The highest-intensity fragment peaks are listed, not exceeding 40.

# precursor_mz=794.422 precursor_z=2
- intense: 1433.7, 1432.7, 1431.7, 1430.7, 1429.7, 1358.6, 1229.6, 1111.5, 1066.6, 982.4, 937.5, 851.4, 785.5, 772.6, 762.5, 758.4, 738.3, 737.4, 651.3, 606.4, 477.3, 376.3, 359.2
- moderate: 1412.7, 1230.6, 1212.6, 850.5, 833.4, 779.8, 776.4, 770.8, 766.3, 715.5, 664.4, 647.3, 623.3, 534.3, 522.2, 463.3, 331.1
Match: (tmt)-EYESLMETK(tmt) (near certain)
Modified residues: a TMT 6/10/11-plex tag on the N-terminus and a TMT 6/10/11-plex tag on K9 | Formula: C64[13C]8H116N12[15N]2O23S | Share of listed intensity explained: 61% | Bond coverage: 8 of 8 | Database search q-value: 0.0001 | Measured neutral mass: 1586.829 Da | Residues the ladder does not order: none
Peak annotations: {"331.1": "a1+", "359.2": "b1+", "376.3": "y1+", "477.3": "y2+", "522.2": "b2+", "606.4": "y3+", "623.3": "a3+", "651.3": "b3+", "737.4": "y4+", "785.5": "prec-H2O++", "833.4": "b5-H2O+ or y5-NH3+", "850.5": "y5+", "851.4": "b5+", "937.5": "y6+", "982.4": "b6+", "1066.6": "y7+", "1111.5": "b7+", "1212.6": "b8+", "1229.6": "y8+", "1230.6": "y8+ isotope"}

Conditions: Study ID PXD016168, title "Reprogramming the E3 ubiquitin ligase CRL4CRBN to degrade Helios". Derived from Homo sapiens. The sample: run type: fraction series; strain: Jurkat; material: cells; health: T-cell acute lymphoblastic leukemia cell line; time: 4 hours; tmt channels: vehicle (DMSO) x3, ALV1 1 µM, ALV2 1 µM; fraction: 3. Digestion: trypsin. Instrument = Orbitrap Fusion Lumos; fragmentation = CID. The fragment scans are low resolution (about ±0.5 m/z).